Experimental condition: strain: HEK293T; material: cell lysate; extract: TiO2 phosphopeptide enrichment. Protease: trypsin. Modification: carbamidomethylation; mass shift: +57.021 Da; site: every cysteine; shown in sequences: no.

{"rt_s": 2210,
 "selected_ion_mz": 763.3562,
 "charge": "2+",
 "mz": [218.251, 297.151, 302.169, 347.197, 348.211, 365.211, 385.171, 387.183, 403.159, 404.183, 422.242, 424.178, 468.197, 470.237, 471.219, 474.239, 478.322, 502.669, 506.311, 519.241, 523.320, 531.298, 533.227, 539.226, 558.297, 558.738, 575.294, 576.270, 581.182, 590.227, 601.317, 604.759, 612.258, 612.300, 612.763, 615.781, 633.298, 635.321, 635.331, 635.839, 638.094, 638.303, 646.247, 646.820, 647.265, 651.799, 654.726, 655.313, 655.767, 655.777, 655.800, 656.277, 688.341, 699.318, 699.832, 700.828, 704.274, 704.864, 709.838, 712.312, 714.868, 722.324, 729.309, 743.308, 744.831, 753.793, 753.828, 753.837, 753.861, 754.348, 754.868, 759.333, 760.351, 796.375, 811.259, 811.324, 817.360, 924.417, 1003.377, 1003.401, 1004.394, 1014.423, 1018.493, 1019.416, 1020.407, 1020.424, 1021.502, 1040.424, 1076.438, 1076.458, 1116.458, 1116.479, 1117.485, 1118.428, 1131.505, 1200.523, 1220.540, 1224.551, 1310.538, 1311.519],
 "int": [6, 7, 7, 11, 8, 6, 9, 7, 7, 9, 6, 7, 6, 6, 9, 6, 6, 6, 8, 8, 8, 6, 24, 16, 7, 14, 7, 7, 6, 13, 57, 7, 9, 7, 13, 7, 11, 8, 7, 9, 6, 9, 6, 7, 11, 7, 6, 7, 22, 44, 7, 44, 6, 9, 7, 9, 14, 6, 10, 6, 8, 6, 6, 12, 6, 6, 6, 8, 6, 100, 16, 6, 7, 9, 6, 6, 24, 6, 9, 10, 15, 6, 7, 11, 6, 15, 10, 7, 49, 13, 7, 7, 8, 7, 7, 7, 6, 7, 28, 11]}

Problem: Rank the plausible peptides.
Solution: QPAILY[Phospho]QVEDNR
Posterior probability: 99%
Other contenders: -

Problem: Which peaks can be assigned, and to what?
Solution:
404.183,y3+
533.227,y4+
760.351,y6+
1003.377,y7+
1116.479,y8+
558.738,y8++
699.318,y11++
297.151,b3+
523.320,b5+
754.348,precursor-H2O++
1117.485,y8+ iso1